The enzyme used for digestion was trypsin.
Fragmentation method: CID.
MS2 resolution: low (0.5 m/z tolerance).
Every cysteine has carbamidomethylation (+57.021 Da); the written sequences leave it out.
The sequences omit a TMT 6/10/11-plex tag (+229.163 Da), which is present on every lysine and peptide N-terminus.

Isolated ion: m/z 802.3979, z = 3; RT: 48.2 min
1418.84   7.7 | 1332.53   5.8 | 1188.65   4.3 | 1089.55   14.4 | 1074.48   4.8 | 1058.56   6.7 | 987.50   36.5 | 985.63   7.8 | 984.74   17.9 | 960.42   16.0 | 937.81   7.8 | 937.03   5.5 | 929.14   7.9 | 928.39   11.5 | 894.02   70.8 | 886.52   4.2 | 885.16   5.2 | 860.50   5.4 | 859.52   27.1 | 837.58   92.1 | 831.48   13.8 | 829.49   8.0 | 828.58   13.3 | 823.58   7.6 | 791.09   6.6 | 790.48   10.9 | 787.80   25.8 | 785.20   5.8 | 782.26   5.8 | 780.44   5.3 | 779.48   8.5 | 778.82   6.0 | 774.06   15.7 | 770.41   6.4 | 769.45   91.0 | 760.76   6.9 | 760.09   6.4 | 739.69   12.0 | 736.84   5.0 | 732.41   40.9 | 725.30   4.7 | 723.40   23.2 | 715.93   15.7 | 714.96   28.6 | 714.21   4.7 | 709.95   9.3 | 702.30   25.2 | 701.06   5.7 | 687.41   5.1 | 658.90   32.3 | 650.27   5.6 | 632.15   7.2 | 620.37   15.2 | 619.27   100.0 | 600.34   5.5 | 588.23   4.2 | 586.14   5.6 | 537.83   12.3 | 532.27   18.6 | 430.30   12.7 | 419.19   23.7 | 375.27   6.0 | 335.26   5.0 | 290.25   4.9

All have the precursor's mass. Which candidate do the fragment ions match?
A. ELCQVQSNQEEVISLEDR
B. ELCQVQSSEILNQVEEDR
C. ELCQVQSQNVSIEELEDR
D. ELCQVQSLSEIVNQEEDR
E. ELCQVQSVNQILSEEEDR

Choice A (ELCQVQSNQEEVISLEDR). Matched ions (b and y): 18 for A, 11 for B, 14 for C, 12 for D and 11 for E.

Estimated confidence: very strong, 99%
What each peak is: 290.25 [y2]; 419.19 [y3]; 430.30 [b5^2]; 532.27 [y4]; 537.83 [b7^2]; 600.34 [y10-H2O^2]; 619.27 [y5]; 620.37 [y5 13C]; 658.90 [b9^2]; 709.95 [y12^2]; 723.40 [b10^2]; 732.41 [y6]; 774.06 [y13^2]; 778.82 [b11-H2O^2]; 787.80 [b11^2]; 823.58 [y14^2]; 828.58 [b12-H2O^2]; 831.48 [y7]; 837.58 [b12^2]; 859.52 [b5]; 860.50 [b5 13C]; 894.02 [b13^2]; 928.39 [b14-H2O^2]; 960.42 [y8]; 987.50 [b6]; 1058.56 [b16^2]; 1074.48 [b7]; 1089.55 [y9]; 1188.65 [b8]